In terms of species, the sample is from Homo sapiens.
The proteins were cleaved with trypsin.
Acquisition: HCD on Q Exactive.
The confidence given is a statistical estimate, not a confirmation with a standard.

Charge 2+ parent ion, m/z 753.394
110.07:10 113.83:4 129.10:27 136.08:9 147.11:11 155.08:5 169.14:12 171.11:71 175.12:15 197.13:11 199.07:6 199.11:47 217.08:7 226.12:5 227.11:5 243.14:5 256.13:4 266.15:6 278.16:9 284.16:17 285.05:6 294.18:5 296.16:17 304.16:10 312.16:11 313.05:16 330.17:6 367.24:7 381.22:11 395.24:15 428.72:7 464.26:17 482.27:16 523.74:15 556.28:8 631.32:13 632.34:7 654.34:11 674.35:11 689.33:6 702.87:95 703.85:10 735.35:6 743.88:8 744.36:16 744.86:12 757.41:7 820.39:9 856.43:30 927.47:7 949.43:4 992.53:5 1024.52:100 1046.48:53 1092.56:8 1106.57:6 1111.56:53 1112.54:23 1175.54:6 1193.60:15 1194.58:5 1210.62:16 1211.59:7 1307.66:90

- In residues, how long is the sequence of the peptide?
  It contains 14 residues.

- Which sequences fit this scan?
  TPPVSPAPQPTEER
Estimated confidence: almost certain, 99%

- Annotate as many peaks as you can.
  175.12 = y1, 304.16 = y2, 631.32 = y5, 856.43 = y7, 428.72 = y7 2+, 927.47 = y8, 1024.52 = y9, 1111.56 = y10, 556.28 = y10 2+, 1210.62 = y11, 1307.66 = y12, 654.34 = y12 2+, 702.87 = y13 2+, 199.11 = b2, 296.16 = b3, 395.24 = b4, 482.27 = b5, 1193.60 = y11-NH3, 278.16 = b3-H2O, 464.26 = b5-H2O, 632.34 = b7-H2O, 171.11 = a2, 367.24 = a4, 169.14 = internal PV-CO, 197.13 = internal PV, 226.12 = internal PQ, 256.13 = internal SPA, 266.15 = internal PAP, 284.16 = internal PVS, 294.18 = internal PPV, 381.22 = internal PPVS

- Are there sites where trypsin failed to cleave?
  There are none.

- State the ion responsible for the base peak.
  m/z 1024.52 is labelled y9, which refers to the last 9 residues (PAPQPTEER), charge 1+.